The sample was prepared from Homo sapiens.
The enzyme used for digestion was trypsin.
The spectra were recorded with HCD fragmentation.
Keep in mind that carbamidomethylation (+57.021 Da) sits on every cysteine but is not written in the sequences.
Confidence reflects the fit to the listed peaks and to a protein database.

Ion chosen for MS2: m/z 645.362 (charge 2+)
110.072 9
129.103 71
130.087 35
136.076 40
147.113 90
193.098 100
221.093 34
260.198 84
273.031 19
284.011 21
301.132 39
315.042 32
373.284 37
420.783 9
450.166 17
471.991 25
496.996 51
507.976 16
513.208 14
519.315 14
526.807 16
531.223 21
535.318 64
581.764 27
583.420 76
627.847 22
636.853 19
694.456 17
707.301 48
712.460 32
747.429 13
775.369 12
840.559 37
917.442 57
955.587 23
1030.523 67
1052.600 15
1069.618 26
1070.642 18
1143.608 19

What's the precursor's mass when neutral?
1288.709 Da [(m/z − 1.00728) × 2].

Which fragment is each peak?
193.098 is a2, 147.113 is y1, 260.198 is y2, 583.420 is y5, 129.103 is y1-H2O, 1030.523 is b9, 535.318 is y9²⁺, 917.442 is b8, 707.301 is b6, 136.076 is immonium Y, 373.284 is y3, 840.559 is y7, 130.087 is y1-NH3, 221.093 is b2, 712.460 is y6, 955.587 is y8, 636.853 is precursor-NH3²⁺, 1143.608 is b10, 450.166 is b4, 526.807 is y9-NH3²⁺, 1052.600 is y9-NH3, 420.783 is y7²⁺

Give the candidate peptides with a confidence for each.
{"GYNDKQ(deam)PILLK": "firm, 99%"}

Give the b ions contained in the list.
b2, b4, b6, b8, b9 and b10.

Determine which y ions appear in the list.
y1, y2, y3, y5, y6, y7, y8 and y9.

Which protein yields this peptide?
Insulin-degrading enzyme (IDE, P14735), residues 633 to 643.

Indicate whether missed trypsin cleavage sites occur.
After K5; 1 in total.